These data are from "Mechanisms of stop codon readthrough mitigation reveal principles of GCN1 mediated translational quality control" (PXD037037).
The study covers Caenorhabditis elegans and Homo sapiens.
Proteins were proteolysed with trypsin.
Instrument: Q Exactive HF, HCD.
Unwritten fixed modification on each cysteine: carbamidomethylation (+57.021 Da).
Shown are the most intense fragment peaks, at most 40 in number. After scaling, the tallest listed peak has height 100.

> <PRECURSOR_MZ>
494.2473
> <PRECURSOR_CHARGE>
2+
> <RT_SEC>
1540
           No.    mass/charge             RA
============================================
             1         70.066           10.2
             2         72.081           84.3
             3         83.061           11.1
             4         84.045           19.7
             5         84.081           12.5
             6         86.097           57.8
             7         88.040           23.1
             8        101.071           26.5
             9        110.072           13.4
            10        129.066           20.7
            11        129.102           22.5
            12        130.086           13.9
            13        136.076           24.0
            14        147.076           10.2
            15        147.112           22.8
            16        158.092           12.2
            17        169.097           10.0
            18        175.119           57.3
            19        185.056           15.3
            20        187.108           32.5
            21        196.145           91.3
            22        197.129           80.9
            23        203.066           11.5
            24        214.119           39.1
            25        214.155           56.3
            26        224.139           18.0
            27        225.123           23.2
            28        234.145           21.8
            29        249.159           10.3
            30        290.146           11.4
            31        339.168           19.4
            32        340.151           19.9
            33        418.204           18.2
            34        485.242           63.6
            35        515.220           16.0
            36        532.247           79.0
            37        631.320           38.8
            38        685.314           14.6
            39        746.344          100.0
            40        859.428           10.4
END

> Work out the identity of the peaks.
y_1 175.119; y_2 290.146; y_3 418.204; y_4 532.247; y_5 631.320; y_6 746.344; y_7 859.428; y_1-NH3 158.092; y_4-NH3 515.220; b_2-H2O 224.139; b_2-NH3 225.123; b_3-H2O 339.168; b_3-NH3 340.151; a_1 101.071; a_2 214.155; precursor-H2O++ 485.242; VN internal 214.119; immonium V 72.081; immonium Q-NH3 84.045; immonium L/I 86.097; immonium D 88.040

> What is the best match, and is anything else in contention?
QIDVNQDR
Chance of being right: 0.99